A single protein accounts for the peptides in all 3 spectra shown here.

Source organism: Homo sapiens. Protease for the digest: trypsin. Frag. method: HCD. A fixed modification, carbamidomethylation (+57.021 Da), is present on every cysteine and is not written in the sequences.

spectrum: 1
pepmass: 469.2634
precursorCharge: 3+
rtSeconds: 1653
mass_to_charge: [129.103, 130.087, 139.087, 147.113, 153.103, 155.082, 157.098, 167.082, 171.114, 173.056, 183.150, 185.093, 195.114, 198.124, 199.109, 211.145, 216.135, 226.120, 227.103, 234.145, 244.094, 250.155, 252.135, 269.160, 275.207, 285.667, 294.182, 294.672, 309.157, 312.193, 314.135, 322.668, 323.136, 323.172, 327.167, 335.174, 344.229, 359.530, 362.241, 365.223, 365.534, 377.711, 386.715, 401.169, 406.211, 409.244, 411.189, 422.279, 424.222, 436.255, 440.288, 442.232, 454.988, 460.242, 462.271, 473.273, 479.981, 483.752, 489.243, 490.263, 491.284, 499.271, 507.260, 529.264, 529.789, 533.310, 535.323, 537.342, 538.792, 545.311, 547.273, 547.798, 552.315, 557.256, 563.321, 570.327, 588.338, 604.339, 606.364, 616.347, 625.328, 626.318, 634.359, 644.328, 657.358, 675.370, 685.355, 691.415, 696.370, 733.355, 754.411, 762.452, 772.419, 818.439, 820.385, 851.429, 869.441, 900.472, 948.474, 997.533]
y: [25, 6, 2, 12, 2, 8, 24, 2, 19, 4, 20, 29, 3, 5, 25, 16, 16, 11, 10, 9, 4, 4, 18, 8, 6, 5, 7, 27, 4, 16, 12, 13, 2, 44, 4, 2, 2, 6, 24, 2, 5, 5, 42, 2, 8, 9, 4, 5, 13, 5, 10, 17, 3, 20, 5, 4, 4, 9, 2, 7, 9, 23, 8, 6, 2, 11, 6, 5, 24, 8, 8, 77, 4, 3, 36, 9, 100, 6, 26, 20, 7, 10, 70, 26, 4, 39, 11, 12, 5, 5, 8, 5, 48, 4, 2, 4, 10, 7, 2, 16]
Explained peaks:
| m/z | ion |
|---|---|
| 129.10 | y1-H2O |
| 130.09 | y1-NH3 |
| 147.11 | y1 |
| 155.08 | internal PG |
| 157.10 | internal PS-CO |
| 167.08 | internal PS-H2O |
| 171.11 | a2 |
| 183.15 | internal PL-CO |
| 185.09 | internal PS |
| 195.11 | internal PP |
| 198.12 | internal SK-H2O |
| 199.11 | b2 |
| 211.15 | internal PL |
| 216.14 | internal SK |
| 226.12 | internal PGA |
| 227.10 | internal PE |
| 252.14 | internal PPG |
| 275.21 | y2 |
| 285.67 | y5-H2O(2+) |
| 294.18 | b3-H2O |
| 294.67 | y5(2+) |
| 312.19 | b3 |
| 314.14 | internal SPE |
| 323.17 | internal PPGA |
| 344.23 | y3-H2O |
| 362.24 | y3 |
| 365.53 | y11(3+) |
| 377.71 | y7-H2O(2+) |
| 386.72 | y7(2+) |
| 401.17 | internal SPES |
| 409.24 | b4 |
| 411.19 | internal PSPE |
| 442.23 | y9-NH3(2+) |
| 462.27 | internal PLPPG |
| 473.27 | y4-H2O |
| 490.26 | y10-H2O(2+) |
| 491.28 | y4 |
| 499.27 | y10(2+) |
| 507.26 | internal PPGAPS |
| 533.31 | internal PLPPGA |
| 535.32 | a6 |
| 538.79 | y11-H2O(2+) |
| 545.31 | b6-H2O |
| 547.80 | y11(2+) |
| 563.32 | b6 |
| 570.33 | y5-H2O |
| 588.34 | y5 |
| 604.34 | y12(2+) |
| 606.36 | a7 |
| 616.35 | b7-H2O |
| 626.32 | internal PSPESK |
| 634.36 | b7 |
| 657.36 | y6-H2O |
| 675.37 | y6 |
| 754.41 | y7-H2O |
| 772.42 | y7 |
| 818.44 | b9 |
| 997.53 | y10 |
Top hit: TPLPPGAPSPESKK
Estimated confidence: 99%

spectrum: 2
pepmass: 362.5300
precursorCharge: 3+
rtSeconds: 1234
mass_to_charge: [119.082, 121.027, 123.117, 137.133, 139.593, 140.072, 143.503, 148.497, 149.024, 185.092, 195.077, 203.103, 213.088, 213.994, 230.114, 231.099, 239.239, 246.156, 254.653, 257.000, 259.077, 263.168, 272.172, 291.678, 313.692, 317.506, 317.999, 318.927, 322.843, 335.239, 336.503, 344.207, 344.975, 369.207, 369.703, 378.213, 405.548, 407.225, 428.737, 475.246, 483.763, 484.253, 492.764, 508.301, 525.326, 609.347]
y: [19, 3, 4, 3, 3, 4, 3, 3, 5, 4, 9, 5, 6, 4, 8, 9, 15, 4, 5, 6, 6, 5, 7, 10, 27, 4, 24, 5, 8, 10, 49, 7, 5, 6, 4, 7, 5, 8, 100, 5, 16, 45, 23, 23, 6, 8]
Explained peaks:
| m/z | ion |
|---|---|
| 203.10 | internal TE-CO |
| 213.09 | b2-NH3 |
| 230.11 | b2 |
| 231.10 | internal TE |
| 254.65 | y4-NH3(2+) |
| 263.17 | y4(2+) |
| 272.17 | y2 |
| 313.69 | y5(2+) |
| 369.21 | y6-H2O(2+) |
| 369.70 | y6-NH3(2+) |
| 378.21 | y6(2+) |
| 428.74 | y7(2+) |
| 483.76 | y8-H2O(2+) |
| 484.25 | y8-NH3(2+) |
| 492.76 | y8(2+) |
| 508.30 | y4-NH3 |
| 525.33 | y4 |
| 609.35 | y5-NH3 |
Top hit: TQTETPRPR
Estimated confidence: 99%

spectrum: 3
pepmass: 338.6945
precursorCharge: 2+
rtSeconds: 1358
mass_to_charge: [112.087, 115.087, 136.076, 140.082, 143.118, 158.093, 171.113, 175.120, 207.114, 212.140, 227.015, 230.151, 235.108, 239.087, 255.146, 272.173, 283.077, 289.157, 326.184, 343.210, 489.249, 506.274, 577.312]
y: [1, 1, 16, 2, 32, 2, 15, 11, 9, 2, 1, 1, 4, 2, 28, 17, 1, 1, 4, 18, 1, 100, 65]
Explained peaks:
| m/z | ion |
|---|---|
| 112.09 | immonium R-NH3 |
| 136.08 | immonium Y |
| 143.12 | a2 |
| 158.09 | y1-NH3 |
| 171.11 | b2 |
| 175.12 | y1 |
| 207.11 | internal AY-CO |
| 235.11 | internal AY |
| 255.15 | y2-NH3 |
| 272.17 | y2 |
| 289.16 | y5(2+) |
| 326.18 | y3-NH3 |
| 343.21 | y3 |
| 489.25 | y4-NH3 |
| 506.27 | y4 |
| 577.31 | y5 |
Top hit: VAYAPR
Estimated confidence: 99%

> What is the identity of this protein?
Sialic acid-binding Ig-like lectin 10 (SIGLEC10, Q96LC7).

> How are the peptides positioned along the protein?
VAYAPR (234-239), TQTETPRPR (579-587), TPLPPGAPSPESKK (622-635).

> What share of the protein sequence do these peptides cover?
29 of the 697 residues, or 4%.